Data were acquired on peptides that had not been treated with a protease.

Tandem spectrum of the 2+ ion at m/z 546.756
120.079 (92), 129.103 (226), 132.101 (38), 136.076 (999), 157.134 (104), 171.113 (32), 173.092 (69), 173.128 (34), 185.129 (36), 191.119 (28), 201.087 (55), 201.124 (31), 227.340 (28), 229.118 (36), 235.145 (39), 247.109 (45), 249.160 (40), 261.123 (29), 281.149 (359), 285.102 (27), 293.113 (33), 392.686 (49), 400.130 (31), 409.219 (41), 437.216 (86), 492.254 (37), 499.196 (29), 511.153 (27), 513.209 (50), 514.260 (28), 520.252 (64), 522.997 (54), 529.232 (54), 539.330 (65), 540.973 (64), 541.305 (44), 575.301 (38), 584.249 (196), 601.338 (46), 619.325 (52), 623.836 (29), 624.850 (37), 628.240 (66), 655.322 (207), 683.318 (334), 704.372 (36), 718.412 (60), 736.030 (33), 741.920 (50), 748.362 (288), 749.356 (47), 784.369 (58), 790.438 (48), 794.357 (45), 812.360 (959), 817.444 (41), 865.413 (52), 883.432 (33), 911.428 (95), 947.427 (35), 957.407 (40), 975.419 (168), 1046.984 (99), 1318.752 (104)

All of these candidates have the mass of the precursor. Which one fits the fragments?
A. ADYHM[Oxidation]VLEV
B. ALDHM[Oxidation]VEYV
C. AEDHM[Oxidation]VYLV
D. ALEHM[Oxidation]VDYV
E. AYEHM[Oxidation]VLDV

ALDHM[Oxidation]VEYV, choice B.

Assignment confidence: 99%
Fragment matches:
281.149: y2
185.129: b2
437.216: b4
584.249: b5
683.318: b6
812.360: b7
975.419: b8
520.252: b5-CH4SO
748.362: b7-CH4SO
794.357: b7-H2O
911.428: b8-CH4SO
957.407: b8-H2O
157.134: a2
409.219: a4
655.322: a6
784.369: a7
947.427: a8
201.124: LD-CO internal
229.118: LD internal
247.109: M[Oxidation]V internal
285.102: HM[Oxidation] internal
293.113: EY internal
400.130: DHM[Oxidation] internal
499.196: DHM[Oxidation]V internal
513.209: LDHM[Oxidation] internal
136.076: imm(Y)